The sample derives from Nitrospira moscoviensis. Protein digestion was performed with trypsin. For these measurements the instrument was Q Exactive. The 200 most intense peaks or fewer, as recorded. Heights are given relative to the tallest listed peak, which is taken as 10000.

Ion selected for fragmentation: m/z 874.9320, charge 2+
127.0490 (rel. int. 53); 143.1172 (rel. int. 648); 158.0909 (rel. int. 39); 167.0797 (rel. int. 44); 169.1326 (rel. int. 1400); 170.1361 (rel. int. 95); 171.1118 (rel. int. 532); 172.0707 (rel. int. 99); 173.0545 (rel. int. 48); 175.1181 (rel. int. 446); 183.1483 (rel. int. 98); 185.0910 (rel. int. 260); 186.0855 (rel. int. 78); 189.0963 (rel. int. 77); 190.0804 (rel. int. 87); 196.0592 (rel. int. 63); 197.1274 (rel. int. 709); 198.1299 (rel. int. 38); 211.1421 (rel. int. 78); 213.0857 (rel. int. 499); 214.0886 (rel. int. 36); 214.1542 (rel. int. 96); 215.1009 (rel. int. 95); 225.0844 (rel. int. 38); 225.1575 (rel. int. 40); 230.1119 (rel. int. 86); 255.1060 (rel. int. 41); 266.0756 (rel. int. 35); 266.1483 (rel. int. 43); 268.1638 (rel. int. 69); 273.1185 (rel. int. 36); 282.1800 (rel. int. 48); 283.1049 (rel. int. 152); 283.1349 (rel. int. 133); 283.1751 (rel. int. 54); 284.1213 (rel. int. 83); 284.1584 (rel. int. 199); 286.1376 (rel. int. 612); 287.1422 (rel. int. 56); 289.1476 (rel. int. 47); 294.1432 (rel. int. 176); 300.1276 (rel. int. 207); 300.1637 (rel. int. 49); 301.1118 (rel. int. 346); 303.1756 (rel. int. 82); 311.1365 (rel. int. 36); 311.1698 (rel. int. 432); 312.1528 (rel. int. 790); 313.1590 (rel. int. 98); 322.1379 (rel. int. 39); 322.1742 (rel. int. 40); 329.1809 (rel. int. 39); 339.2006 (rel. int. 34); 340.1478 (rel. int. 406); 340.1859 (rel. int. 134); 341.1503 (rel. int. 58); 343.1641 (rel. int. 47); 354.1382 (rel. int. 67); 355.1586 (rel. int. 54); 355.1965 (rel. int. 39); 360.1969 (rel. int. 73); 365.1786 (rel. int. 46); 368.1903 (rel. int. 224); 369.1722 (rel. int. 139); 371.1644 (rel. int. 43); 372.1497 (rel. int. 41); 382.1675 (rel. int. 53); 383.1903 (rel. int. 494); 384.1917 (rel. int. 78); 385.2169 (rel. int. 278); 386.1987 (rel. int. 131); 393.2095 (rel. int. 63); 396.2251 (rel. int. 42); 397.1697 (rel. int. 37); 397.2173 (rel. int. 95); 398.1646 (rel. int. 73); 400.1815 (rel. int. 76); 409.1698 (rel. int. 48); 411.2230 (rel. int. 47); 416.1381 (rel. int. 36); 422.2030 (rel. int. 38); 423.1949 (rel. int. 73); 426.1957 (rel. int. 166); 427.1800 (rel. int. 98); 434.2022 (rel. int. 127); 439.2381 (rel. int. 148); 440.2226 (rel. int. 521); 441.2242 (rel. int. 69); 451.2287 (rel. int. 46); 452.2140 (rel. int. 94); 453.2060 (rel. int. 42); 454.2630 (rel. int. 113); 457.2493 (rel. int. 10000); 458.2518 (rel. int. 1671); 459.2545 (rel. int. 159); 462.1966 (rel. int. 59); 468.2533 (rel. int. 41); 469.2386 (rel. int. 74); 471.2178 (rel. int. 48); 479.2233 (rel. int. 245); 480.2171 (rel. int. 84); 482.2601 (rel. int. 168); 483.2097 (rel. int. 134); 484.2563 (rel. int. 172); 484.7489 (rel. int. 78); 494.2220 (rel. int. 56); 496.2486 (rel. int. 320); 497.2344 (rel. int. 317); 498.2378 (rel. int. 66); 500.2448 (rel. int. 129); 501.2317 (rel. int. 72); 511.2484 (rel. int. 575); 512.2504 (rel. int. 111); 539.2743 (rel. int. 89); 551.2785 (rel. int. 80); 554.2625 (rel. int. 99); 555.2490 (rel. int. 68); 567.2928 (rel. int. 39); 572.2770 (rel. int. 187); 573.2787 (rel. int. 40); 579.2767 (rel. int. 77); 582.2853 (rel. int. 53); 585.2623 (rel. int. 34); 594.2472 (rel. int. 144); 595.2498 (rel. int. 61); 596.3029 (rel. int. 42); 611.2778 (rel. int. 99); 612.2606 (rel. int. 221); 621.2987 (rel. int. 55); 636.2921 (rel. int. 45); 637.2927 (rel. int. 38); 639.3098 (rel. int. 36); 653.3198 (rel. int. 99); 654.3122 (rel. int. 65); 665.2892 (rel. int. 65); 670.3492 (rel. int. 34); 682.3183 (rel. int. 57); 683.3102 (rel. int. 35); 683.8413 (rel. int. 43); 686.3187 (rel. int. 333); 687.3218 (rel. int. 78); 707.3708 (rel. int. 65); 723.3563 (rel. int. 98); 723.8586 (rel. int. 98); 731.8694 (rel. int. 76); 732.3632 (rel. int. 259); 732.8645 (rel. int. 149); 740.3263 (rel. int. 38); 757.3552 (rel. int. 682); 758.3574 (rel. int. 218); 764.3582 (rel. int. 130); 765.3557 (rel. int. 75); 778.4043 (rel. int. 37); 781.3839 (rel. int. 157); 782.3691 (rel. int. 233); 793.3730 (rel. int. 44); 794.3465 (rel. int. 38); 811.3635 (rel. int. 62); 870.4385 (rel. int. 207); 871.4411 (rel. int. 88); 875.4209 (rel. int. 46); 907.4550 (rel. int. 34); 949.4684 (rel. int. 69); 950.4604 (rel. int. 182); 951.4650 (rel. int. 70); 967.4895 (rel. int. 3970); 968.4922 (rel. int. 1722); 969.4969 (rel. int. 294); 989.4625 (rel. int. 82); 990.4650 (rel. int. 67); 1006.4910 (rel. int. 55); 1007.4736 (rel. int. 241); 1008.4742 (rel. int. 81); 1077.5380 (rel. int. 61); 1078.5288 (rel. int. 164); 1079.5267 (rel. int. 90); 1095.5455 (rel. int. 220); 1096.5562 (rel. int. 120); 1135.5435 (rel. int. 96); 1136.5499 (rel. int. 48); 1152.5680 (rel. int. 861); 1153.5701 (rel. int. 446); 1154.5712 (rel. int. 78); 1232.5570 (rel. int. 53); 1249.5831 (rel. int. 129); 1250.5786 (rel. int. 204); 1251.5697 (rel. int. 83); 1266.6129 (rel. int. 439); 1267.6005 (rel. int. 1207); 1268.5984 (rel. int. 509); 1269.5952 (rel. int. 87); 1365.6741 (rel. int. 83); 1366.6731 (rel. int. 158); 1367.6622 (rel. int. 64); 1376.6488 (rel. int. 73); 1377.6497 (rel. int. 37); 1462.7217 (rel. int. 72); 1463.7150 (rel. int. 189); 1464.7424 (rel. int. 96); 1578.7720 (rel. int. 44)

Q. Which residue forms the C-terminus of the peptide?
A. Arginine [R].

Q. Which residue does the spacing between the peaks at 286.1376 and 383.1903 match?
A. The peaks are 97.0527 apart, matching proline (P) with residue mass 97.0528.

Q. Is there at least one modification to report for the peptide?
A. Yes, it has deamidation on N6.

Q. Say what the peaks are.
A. 175.1181 is y1 +R; 303.1756 is y2 +Q; 360.1969 is y3 +G; 457.2493 is y4 +P; 572.2770 is y5 +D; 686.3187 is y6 +N; 757.3552 is y7 +A; 870.4385 is y8 +L; 967.4895 is y9 +P; 1095.5455 is y10 +Q; 1152.5680 is y11 +G; 1267.6005 is y12 +N(deam); 1366.6731 is y13 +V; 683.8413 is y13(2+); 1463.7150 is y14 +P; 732.3632 is y14(2+); 171.1118 is b2 +AV; 286.1376 is b3 +D; 383.1903 is b4 +P; 482.2601 is b5 +V; 654.3122 is b7 +N(deam)G; 782.3691 is b8 +Q; 158.0909 is y1-17; 439.2381 is y4-18; 440.2226 is y4-17; 554.2625 is y5-18; 555.2490 is y5-17; 740.3263 is y7-17; 950.4604 is y9-17; 1077.5380 is y10-18; 1078.5288 is y10-17; 539.2743 is y10-18(2+); 1135.5435 is y11-17; 1249.5831 is y12-18; 1250.5786 is y12-17; 723.3563 is y14-18(2+); 365.1786 is b4-18; 579.2767 is b6-18; 636.2921 is b7-18; 764.3582 is b8-18; 143.1172 is a2; 355.1965 is a4; 454.2630 is a5; 169.1326 is int. PV-28; 173.0545 is int. N(deam)G; 183.1483 is int. PL-28; 185.0910 is int. DP-28; 186.0855 is int. GQ; 197.1274 is int. PV; 211.1421 is int. PL; 213.0857 is int. DP; 215.1009 is int. VD; 282.1800 is int. PLA; 301.1118 is int. N(deam)GQ; 312.1528 is int. VDP; 339.2006 is int. QPL; 369.1722 is int. PVN(deam)G; 396.2251 is int. GQPL; 398.1646 is int. N(deam)GQP; 400.1815 is int. VN(deam)GQ; 411.2230 is int. VDPV; 427.1800 is int. DPVN(deam); 497.2344 is int. PVN(deam)GQ; 511.2484 is int. PLAND; 170.1361 is int. PV-28 iso1; 198.1299 is int. PV iso1; 214.0886 is int. DP iso1; 287.1422 is b3 iso1; 313.1590 is int. VDP iso1; 384.1917 is b4 iso1; 441.2242 is y4-17 iso1; 458.2518 is y4 iso1; 459.2545 is y4 iso2; 498.2378 is int. PVN(deam)GQ iso1; 512.2504 is int. PLAND iso1; 573.2787 is y5 iso1; 637.2927 is b7-18 iso1; 687.3218 is y6 iso1; 723.8586 is y14-18(2+) iso1; 732.8645 is y14(2+) iso1; 758.3574 is y7 iso1; 765.3557 is b8-18 iso1; 871.4411 is y8 iso1; 951.4650 is y9-17 iso1; 968.4922 is y9 iso1; 969.4969 is y9 iso2; 1079.5267 is y10-17 iso1; 1096.5562 is y10 iso1; 1136.5499 is y11-17 iso1; 1153.5701 is y11 iso1; 1154.5712 is y11 iso2; 1268.5984 is y12 iso1; 1269.5952 is y12 iso2

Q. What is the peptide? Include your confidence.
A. AVDPVN(deam)GQPLANDPGQR [90%]

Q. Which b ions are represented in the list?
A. b2, b3, b4, b5, b7 and b8.

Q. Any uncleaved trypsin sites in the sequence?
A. Zero.